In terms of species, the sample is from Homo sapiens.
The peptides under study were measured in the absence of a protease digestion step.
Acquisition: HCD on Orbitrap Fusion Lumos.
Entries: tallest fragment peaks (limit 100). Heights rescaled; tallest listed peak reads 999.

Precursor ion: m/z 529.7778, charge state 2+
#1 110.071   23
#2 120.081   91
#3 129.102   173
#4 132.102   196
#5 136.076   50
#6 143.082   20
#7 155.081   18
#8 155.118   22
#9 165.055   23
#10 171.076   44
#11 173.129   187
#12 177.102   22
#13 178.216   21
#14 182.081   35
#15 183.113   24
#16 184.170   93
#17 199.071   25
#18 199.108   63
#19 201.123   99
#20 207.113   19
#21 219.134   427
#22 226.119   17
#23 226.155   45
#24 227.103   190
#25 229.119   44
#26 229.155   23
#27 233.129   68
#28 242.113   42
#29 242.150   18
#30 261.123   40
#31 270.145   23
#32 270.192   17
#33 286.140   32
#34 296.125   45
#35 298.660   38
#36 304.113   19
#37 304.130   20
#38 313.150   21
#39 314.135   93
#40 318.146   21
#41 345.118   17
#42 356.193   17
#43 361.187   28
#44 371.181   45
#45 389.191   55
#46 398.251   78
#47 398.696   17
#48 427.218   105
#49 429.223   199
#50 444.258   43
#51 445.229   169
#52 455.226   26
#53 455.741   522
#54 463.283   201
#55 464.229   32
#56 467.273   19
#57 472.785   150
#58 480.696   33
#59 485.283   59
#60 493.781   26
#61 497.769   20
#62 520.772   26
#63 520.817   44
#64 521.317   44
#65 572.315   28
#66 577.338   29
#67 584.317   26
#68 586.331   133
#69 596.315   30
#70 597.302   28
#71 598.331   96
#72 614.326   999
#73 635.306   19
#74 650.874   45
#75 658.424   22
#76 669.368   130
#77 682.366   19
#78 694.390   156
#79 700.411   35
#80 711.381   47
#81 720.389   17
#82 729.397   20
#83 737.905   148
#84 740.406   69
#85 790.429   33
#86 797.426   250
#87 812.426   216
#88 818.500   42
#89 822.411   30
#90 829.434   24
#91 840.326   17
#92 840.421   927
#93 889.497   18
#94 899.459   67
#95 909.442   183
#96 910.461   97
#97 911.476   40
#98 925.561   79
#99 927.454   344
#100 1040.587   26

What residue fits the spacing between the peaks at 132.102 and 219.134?
A difference of 87.032 is observed; it matches serine (S), residue mass 87.032.

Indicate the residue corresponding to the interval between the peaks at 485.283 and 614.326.
The step is 129.043; glutamate (E) has residue mass 129.043 and matches it.

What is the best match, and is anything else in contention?
RLQSEPESI
Conf.: 99%

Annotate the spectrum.
* 132.102 = y_1
* 199.108 = internal EP-CO
* 201.123 = y_2-H2O
* 219.134 = y_2
* 227.103 = internal EP
* 242.150 = internal LQ
* 270.192 = b_2
* 296.125 = internal SEP-H2O
* 298.660 = b_5-H2O++
* 314.135 = internal SEP
* 356.193 = b_6++
* 398.251 = b_3
* 427.218 = y_4-H2O
* 445.229 = y_4
* 455.226 = b_8-H2O++
* 464.229 = b_8++
* 467.273 = b_4-H2O
* 485.283 = b_4
* 520.772 = precursor-H2O++
* 586.331 = a_5
* 596.315 = b_5-H2O
* 597.302 = b_5-NH3
* 614.326 = b_5
* 711.381 = b_6
* 812.426 = a_7
* 822.411 = b_7-H2O
* 840.421 = b_7
* 899.459 = a_8
* 909.442 = b_8-H2O
* 927.454 = b_8